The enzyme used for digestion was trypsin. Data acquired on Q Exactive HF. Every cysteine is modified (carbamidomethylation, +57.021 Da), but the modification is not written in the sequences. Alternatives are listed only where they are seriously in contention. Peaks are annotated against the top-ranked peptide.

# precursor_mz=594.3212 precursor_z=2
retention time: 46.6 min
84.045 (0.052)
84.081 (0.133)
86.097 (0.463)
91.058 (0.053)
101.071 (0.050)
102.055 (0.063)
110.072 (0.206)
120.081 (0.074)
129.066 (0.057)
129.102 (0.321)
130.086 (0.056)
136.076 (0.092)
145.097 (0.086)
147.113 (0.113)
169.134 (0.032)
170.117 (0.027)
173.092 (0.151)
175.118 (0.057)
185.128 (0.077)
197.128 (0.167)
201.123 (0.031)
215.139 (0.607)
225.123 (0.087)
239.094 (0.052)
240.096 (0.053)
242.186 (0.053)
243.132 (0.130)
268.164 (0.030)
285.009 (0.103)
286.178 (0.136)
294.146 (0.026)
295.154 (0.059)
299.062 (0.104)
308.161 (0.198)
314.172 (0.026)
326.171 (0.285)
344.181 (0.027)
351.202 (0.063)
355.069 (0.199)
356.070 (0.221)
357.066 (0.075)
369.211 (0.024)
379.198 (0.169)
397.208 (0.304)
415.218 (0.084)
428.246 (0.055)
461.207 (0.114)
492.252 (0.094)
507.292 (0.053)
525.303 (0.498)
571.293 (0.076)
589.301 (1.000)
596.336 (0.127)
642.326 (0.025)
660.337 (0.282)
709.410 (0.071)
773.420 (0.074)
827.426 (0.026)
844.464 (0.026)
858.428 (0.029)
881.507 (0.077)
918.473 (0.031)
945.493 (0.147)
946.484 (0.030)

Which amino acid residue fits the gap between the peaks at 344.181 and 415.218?
Observed difference: 71.037. Matching residue: alanine (A). Residue mass: 71.037.

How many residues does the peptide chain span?
The peptide is 11 residues long.

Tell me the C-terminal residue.
K, that is, lysine.

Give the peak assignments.
147.113 y1+ +K | 294.146 y2+ +M[Oxidation] | 492.252 y4+ +PT | 589.301 y5+ +P | 295.154 y5++ | 660.337 y6+ +A | 773.420 y7+ +L | 844.464 y8+ +A | 945.493 y9+ +T | 243.132 b2+ +EI | 344.181 b3+ +T | 415.218 b4+ +A | 129.102 y1-H2O+ | 130.086 y1-NH3+ | 428.246 y4-CH4SO+ | 525.303 y5-CH4SO+ | 571.293 y5-H2O+ | 596.336 y6-CH4SO+ | 642.326 y6-H2O+ | 827.426 y8-NH3+ | 881.507 y9-CH4SO+ | 225.123 b2-H2O+ | 326.171 b3-H2O+ | 397.208 b4-H2O+ | 102.055 a1+ | 215.139 a2+ | 145.097 internal TA-CO | 173.092 internal TA | 185.128 internal AL | 268.164 internal ITA-H2O | 286.178 internal ITA | 84.045 Imm-E-H2O | 84.081 Imm-K-NH3 | 86.097 Imm-L/I

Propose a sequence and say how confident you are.
EITALAPPTM[Oxidation]K
Posterior probability: 99%
Also possible: none close

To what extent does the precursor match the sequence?
The calculated value is m/z 594.3207, and the resulting error is +0.9 ppm.

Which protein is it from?
Uncharacterized protein (DPMN_090898, A0A9D4L125), residues 329 to 339; number of other genes with the same peptide: 3.

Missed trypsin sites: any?
No missed cleavages.